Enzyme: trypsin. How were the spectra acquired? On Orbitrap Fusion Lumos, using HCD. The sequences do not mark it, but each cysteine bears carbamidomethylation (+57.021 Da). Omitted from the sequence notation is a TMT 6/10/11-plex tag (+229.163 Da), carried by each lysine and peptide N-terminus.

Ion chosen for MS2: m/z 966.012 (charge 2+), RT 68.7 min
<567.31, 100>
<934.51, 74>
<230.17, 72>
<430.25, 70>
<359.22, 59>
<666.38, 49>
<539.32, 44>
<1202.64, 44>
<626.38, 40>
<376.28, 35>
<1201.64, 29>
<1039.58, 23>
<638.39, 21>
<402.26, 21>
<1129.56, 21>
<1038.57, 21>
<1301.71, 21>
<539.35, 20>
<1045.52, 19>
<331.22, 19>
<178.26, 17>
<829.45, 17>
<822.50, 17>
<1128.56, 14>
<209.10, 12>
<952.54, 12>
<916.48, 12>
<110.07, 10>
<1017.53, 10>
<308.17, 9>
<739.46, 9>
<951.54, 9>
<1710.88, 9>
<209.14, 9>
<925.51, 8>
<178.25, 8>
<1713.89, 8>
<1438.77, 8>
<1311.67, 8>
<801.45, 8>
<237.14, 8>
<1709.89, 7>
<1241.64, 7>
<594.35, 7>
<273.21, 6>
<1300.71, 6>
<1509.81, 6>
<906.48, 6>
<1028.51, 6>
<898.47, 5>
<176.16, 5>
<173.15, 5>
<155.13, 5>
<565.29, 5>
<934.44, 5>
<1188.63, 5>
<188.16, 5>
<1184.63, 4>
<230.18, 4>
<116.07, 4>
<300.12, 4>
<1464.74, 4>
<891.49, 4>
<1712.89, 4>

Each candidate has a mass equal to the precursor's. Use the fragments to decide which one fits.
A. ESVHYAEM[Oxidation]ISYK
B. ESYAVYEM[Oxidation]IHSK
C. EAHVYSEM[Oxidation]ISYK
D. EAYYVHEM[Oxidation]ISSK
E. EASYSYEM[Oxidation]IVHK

C, which is EAHVYSEM[Oxidation]ISYK.

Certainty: firm
Peaks accounted for:
b3	567.31
tag ion	230.17
b2	430.25
b1	359.22
b4	666.38
a3	539.32
y3	626.38
y1	376.28
y8-CH4SO	1201.64
y7-CH4SO 13C	1039.58
a4	638.39
a2	402.26
y7-CH4SO	1038.57
y2	539.35
b7	1045.52
a1	331.22
b5	829.45
y5-CH4SO	822.50
b8-CH4SO	1128.56
int. AH	209.10
b6	916.48
imm. H	110.07
a7	1017.53
int. AHV	308.17
y4	739.46
y6-CH4SO	951.54
int. HV-CO	209.14
a5	801.45
int. HV	237.14
b9-CH4SO	1241.64
y9-CH4SO	1300.71
b6-H2O	898.47